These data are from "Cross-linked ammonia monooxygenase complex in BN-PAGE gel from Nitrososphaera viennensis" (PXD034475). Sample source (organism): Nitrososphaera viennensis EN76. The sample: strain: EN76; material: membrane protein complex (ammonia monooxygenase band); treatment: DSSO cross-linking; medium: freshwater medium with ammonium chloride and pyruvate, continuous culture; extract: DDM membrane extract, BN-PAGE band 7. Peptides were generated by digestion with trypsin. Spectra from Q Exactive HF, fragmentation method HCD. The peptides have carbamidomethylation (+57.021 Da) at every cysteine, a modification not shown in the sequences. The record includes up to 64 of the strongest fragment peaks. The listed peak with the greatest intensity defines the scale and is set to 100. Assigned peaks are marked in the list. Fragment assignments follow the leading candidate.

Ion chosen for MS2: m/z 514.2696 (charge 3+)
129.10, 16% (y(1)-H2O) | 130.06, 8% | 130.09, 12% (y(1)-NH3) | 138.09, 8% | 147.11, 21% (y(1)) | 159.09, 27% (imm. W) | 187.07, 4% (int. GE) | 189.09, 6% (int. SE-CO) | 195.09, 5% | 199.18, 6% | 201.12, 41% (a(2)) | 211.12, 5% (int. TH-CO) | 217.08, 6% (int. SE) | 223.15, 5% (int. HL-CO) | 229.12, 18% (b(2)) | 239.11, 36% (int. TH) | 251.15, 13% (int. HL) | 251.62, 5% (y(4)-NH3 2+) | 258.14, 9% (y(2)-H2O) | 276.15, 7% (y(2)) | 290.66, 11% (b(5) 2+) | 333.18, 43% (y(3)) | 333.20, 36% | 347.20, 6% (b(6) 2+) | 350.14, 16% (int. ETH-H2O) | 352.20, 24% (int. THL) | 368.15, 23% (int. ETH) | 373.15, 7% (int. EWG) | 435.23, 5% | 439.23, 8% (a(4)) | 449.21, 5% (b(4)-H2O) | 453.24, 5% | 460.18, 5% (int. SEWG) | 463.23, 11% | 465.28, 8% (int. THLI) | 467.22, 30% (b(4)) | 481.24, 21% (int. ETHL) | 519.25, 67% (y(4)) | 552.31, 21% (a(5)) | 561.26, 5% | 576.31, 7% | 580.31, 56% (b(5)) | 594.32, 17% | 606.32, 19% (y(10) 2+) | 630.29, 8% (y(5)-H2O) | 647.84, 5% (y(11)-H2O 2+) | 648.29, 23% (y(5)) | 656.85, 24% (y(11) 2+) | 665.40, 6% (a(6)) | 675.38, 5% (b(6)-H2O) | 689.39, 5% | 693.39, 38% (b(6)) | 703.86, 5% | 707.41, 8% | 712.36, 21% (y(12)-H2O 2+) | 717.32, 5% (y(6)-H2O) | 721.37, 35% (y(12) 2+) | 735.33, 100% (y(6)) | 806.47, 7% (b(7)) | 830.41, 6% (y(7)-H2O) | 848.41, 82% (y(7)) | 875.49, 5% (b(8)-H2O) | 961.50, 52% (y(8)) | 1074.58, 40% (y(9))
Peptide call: VETHLILSEWGEK
Conf.: 99%
Other contenders: none
Bond coverage: 12 of 12
Organism: Nitrososphaera viennensis
Precursor neutral mass: 1539.787 Da
Order taken from the database: none